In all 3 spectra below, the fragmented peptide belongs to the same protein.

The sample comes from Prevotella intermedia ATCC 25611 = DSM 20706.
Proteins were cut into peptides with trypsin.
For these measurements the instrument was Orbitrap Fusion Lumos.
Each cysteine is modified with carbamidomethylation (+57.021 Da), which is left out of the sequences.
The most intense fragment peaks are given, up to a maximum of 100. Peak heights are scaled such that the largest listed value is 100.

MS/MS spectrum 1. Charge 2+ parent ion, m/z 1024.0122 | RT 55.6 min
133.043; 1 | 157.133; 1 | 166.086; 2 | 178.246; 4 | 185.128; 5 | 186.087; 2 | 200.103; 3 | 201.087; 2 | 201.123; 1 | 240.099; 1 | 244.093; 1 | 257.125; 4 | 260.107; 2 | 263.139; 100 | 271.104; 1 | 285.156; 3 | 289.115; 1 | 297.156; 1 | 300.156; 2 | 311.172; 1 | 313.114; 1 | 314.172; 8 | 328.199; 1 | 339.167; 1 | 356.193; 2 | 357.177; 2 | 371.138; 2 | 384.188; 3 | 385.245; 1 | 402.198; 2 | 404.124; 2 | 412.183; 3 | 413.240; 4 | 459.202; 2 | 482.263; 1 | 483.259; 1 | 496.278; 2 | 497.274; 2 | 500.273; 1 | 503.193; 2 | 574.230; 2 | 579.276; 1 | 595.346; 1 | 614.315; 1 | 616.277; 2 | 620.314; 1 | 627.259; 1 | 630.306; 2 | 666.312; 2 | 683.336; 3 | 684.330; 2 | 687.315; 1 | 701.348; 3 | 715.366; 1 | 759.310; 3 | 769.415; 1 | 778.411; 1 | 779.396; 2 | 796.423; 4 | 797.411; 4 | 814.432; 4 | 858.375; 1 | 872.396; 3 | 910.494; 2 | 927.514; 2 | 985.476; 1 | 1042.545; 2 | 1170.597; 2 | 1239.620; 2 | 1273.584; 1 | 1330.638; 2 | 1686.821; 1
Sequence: LAEVSNSIIDQCVAQGVPF
ID confidence: almost certain, 99%
Annotated peaks: 263.139 y2, 314.172 b3, 185.128 b2, 797.411 b8-NH3, 814.432 b8, 796.423 b8-H2O, 257.125 AQG internal, 413.240 b4, 701.348 b7, 683.336 b7-H2O, 200.103 AQ internal, 285.156 QGV internal, 186.087 QG internal, 404.124 DQC internal, 356.193 VAQG internal, 927.514 b9, 1170.597 b11, 910.494 b9-NH3, 357.177 IDQ internal, 1042.545 b10, 300.156 AEV internal, 260.107 CV internal, 1330.638 b12, 166.086 y1, 503.193 DQCV internal, 459.202 QCVA internal, 201.087 AE internal, 402.198 SNSI internal, 385.245 a4, 500.273 b5, 614.315 b6, 157.133 a2, 244.093 DQ internal, 482.263 b5-H2O, 289.115 SNS internal, 133.043 Imm-C(cam), 271.104 SNS-H2O internal, 201.123 SI internal

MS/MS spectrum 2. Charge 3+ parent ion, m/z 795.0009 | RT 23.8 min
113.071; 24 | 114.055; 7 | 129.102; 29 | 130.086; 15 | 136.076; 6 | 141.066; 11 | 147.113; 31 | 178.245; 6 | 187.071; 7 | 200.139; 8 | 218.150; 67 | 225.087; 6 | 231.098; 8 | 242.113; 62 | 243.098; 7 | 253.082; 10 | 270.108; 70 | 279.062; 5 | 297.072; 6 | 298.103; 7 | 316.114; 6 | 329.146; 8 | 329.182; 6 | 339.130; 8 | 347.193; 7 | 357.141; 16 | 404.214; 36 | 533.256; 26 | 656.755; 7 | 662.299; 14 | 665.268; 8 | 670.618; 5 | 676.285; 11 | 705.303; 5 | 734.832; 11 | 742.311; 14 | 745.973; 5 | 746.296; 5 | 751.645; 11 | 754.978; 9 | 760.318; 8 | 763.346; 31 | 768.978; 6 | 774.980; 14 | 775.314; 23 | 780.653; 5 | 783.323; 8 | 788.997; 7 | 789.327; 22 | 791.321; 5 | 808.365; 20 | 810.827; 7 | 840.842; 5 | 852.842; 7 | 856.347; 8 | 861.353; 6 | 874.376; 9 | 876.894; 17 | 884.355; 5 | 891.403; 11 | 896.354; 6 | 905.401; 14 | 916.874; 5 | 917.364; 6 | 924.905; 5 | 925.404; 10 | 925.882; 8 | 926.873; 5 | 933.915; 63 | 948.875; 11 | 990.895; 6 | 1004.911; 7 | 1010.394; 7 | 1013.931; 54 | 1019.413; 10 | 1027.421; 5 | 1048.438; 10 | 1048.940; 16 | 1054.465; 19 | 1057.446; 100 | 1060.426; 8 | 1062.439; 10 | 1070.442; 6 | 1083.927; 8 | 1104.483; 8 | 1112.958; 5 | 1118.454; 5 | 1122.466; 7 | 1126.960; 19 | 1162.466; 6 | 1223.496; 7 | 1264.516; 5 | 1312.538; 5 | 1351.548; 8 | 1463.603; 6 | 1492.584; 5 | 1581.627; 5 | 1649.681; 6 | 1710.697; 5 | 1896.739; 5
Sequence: [Delta:H(2)C(2)]-NESCGGHFREEYQTEEGEAK
ID confidence: highly likely, 85%
Annotated peaks: 1057.446 y18++, 270.108 b2, 218.150 y2, 933.915 y16++, 242.113 a2, 1013.931 y17++, 404.214 y4, 147.113 y1, 763.346 y7, 129.102 y1-H2O, 533.256 y5, 113.071 a1, 789.327 parent-NH3+++, 808.365 y13++, 1054.465 y9, 876.894 y14++, 357.141 b3, 1048.940 y18-NH3++, 130.086 y1-NH3, 905.401 y15++, 662.299 y6, 891.403 y8, 141.066 b1, 734.832 y12++, 676.285 y17+++, 1048.438 y18-H2O++, 253.082 b2-NH3, 925.404 y16-NH3++, 874.376 y8-NH3, 925.882 b15++, 665.268 b11++, 231.098 TE internal, 339.130 b3-H2O, 200.139 y2-H2O, 329.146 a3, 788.997 parent-H2O+++, 1010.394 b17-NH3++, 656.755 b11-NH3++, 347.193 y3, 852.842 b14-NH3++, 187.071 EG internal, 298.103 EEG-H2O internal, 810.827 b13++, 861.353 b14++, 136.076 Imm-Y, 917.364 b15-NH3++, 329.182 y3-H2O, 316.114 EEG internal, 924.905 y16-H2O++, 1492.584 b12, 705.303 y18+++, 1112.958 y19-H2O++, 916.874 b15-H2O++

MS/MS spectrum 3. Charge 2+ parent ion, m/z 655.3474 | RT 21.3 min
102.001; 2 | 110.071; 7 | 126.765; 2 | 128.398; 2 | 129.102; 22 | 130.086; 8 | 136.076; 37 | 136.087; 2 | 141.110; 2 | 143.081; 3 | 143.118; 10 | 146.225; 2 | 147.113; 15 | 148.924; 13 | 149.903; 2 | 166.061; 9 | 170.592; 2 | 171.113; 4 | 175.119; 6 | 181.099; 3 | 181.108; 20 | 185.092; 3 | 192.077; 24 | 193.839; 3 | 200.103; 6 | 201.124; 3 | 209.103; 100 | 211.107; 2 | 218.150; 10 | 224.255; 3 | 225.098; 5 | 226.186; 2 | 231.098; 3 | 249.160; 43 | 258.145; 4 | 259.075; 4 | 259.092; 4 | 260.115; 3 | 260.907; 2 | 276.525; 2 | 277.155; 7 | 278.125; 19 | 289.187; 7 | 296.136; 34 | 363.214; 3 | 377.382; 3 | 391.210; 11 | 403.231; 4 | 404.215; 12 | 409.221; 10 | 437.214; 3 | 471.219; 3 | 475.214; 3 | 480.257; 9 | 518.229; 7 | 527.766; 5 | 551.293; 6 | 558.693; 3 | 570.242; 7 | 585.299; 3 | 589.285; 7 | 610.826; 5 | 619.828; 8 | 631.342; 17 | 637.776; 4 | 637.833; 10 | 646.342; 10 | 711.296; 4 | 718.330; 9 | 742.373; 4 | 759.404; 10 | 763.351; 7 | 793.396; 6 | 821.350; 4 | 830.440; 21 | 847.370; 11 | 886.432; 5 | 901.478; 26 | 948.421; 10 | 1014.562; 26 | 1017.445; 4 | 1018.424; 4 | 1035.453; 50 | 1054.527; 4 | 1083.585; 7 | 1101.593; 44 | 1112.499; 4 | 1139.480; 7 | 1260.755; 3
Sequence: AHSIAAQGGIN[Deamidated]AAK
ID confidence: highly likely, 95%
Annotated peaks: 209.103 b2, 1101.593 y12, 296.136 b3, 901.478 y10, 1014.562 y11, 129.102 y1-H2O, 830.440 y9, 181.108 a2, 278.125 b3-H2O, 631.342 y7, 147.113 y1, 404.215 y4, 391.210 b4-H2O, 218.150 y2, 759.404 y8, 646.342 parent-H2O++, 143.118 GI-CO internal, 409.221 b4, 480.257 b5, 130.086 y1-NH3, 619.828 y13++, 110.071 Imm-H, 289.187 y3, 1083.585 y12-H2O, 551.293 b6, 793.396 b9, 200.103 AQ internal, 225.098 HS internal, 610.826 y13-H2O++, 171.113 GI internal, 742.373 y8-NH3, 201.124 y2-NH3, 143.081 AA internal

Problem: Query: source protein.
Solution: succinate dehydrogenase (sdhA, A0A0S3UKA6).

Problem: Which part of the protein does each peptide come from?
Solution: AHSIAAQGGINAAK (73-86), LAEVSNSIIDQCVAQGVPF (118-136), NESCGGHFREEYQTEEGEAK (598-617).

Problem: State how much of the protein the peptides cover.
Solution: Coverage 8% (53/660 residues).